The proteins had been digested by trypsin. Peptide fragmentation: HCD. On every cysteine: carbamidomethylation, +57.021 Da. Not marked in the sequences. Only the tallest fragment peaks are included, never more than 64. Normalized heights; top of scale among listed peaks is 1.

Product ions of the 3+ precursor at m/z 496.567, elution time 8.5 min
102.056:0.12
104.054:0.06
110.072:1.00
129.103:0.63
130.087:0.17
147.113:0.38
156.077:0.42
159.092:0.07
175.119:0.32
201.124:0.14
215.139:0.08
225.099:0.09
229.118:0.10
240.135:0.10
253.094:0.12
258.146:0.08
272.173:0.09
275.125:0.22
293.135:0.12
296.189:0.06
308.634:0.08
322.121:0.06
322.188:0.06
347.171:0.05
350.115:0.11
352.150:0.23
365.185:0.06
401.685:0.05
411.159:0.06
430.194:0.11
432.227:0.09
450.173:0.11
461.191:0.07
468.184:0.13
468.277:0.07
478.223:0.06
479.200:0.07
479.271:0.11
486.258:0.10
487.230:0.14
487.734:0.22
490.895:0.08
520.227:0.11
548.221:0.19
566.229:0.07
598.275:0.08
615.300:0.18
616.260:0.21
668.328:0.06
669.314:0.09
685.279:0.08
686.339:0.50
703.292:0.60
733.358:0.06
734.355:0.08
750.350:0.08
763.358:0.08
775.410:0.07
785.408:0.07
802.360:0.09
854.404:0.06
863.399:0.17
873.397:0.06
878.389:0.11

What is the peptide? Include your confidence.
KEEVEAVSGEHHH, very high

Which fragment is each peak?
ion	m/z
imm H	110.072
y6	703.292
b6	686.339
y1	156.077
y6++	352.150
y2-H2O	275.125
y5	616.260
b5	615.300
internal-EV-CO	201.124
y2	293.135
imm E	102.056
y3	430.194
b2-H2O	240.135
b4	486.258
internal-EV	229.118
y7	802.360
b6-NH3	669.314
b2	258.146
precursor-NH3+++	490.895
y6-H2O	685.279
y5++	308.634
b7	785.408
internal-GEHH	461.191
y8	873.397
b6-H2O	668.328
y7++	401.685

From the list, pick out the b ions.
b2, b4, b5, b6 and b7.

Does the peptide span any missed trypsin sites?
Yes: after K1 (1 in all).